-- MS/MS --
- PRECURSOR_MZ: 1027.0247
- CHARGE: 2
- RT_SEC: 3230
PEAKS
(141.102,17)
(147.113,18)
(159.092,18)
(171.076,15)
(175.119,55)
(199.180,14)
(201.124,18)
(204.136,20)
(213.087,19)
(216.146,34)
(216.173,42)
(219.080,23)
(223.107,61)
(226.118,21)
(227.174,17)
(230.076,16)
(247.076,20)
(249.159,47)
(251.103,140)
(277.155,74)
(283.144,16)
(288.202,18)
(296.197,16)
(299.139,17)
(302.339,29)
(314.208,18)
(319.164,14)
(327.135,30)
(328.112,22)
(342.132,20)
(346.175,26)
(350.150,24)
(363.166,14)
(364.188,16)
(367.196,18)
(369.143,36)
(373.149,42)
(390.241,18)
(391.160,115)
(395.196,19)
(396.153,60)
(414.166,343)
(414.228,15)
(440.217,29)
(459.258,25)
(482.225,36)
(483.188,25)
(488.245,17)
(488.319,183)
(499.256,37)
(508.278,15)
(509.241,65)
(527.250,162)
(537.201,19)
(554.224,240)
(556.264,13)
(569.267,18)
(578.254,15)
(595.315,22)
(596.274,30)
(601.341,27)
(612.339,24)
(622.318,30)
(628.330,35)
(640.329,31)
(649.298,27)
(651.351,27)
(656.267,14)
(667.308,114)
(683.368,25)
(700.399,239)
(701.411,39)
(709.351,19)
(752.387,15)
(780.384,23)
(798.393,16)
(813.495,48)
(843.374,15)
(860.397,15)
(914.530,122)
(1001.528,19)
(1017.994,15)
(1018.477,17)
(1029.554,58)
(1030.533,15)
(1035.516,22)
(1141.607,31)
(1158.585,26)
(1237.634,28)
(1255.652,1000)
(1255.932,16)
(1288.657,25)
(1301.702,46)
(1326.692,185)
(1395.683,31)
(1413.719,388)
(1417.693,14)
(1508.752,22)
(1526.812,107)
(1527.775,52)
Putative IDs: {"SYYLLSAPEDTIPDSLIR": "50%", "SYYLLSAPEDTIPDSLLR": "50%"}
These differ only by I and L, which have the same mass.
Neutral mass: 2052.035 Da
Labelled peaks (first sequence): y1 (175.119); y2 (288.202); y4 (488.319); y6 (700.399); y8 (914.530); y9 (1029.554); y11 (1255.652); y11 2+ (628.330); y12 (1326.692); y13 (1413.719); y14 (1526.812); b2 (251.103); b3 (414.166); b4 (527.250); b5 (640.329); y6-NH3 (683.368); y11-H2O (1237.634); b3-H2O (396.153); b4-H2O (509.241); b5-H2O (622.318); b6-H2O (709.351); a2 (223.107); a4 (499.256); a5 (612.339); LL-CO internal (199.180); LS internal (201.124); PD internal (213.087); LL internal (227.174); YL-CO internal (249.159); YL internal (277.155); LLS-H2O internal (296.197); YY-CO internal (299.139); LLS internal (314.208); YY internal (327.135); YLL internal (390.241); YYL internal (440.217); PEDTI internal (556.264)

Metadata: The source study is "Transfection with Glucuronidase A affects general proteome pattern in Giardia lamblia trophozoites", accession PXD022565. The sample was prepared from Giardia duodenalis assemblage B. Sample conditions: strain: WBC6; material: trophozoites; genotype: wild type (untransfected); medium: modified TYI-S-33. Protease: trypsin. Fragmentation was carried out by HCD, with Q Exactive HF as the instrument.